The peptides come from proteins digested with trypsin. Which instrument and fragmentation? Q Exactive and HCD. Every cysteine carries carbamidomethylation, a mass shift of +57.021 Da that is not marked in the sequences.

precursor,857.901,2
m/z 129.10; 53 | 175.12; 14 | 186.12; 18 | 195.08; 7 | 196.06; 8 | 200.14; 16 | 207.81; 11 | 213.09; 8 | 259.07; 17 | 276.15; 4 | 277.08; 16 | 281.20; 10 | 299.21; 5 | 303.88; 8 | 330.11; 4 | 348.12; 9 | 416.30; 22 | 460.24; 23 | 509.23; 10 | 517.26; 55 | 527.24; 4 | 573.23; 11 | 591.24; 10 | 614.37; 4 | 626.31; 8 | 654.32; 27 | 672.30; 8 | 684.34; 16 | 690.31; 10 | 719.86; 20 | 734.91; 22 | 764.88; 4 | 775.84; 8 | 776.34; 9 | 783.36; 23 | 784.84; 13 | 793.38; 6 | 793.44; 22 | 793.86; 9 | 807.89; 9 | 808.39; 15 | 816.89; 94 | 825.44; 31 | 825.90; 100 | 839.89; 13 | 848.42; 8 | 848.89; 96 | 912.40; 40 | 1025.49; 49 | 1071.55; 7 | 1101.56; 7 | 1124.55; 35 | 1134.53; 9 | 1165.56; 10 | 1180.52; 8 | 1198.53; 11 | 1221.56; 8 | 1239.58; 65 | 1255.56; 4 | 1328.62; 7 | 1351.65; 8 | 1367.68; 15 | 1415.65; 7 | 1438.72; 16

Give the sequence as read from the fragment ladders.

The precursor sits at m/z 857.901 with charge 2+, so the neutral mass is 1713.787 Da.

y series, C-terminal end first, starting from the mass of water plus a proton (19.018):
y2 276.15: +257.13 = a gap, perhaps A + W, or E + K, or R + T
y4 460.24: +184.09 = a gap, perhaps P + S
y5 517.26: +57.02 = G
y6 654.32: +137.06 = H
y7 783.36: +129.04 = E
y8 912.40: +129.04 = E
y9 1025.49: +113.09 = L/I
y10 1124.55: +99.06 = V
y11 1239.58: +115.03 = D
y12 1367.68: +128.10 = K
y13 1438.72: +71.04 = A
Last y ion to whole peptide (MH+): 276.07 = a gap, perhaps E + M(+15.99)

For the b series, read from the N-terminus and start from a proton (1.007):
b2 277.08: +276.07 = a gap, perhaps E + M(+15.99)
b3 348.12: +71.04 = A
b5 591.24: +243.12 = a gap, perhaps D + K, or G + W, or R + S
b6 690.31: +99.07 = V
b 1198.53: +508.22 = an open gap
b 1255.56: +57.03 = G

Together the steps give [gap 276.07]AKDVLEEHG[gap 184.09][gap 257.13], with each open stretch written as its mass. L is written for L/I.

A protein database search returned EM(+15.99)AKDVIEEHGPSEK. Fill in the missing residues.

EM(+15.99) weighs 276.078, for the gap of 276.07.
PS weighs 184.085, for the gap of 184.09.
EK weighs 257.138, for the gap of 257.13.
Total: 1713.788 Da calculated, 1713.787 Da from the precursor.

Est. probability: 99%
Fragment assignments:
276.15	y2
460.24	y4
517.26	y5
654.32	y6
783.36	y7
912.40	y8
1025.49	y9
1124.55	y10
1239.58	y11
1367.68	y12
684.34	y12 2+
1438.72	y13
719.86	y13 2+
793.38	y14 2+
277.08	b2
348.12	b3
591.24	b5
690.31	b6
1198.53	b10
1255.56	b11
784.84	b14 2+
129.10	y1-H2O
1221.56	y11-H2O
213.09	b2-CH4SO
259.07	b2-H2O
330.11	b3-H2O
527.24	b5-CH4SO
573.23	b5-H2O
626.31	b6-CH4SO
672.30	b6-H2O
1134.53	b10-CH4SO
1180.52	b10-H2O
775.84	b14-H2O 2+
776.34	b14-NH3 2+
825.90	parent-CH4SO 2+
848.89	parent-H2O 2+
200.14	internal AK
509.23	internal IEEH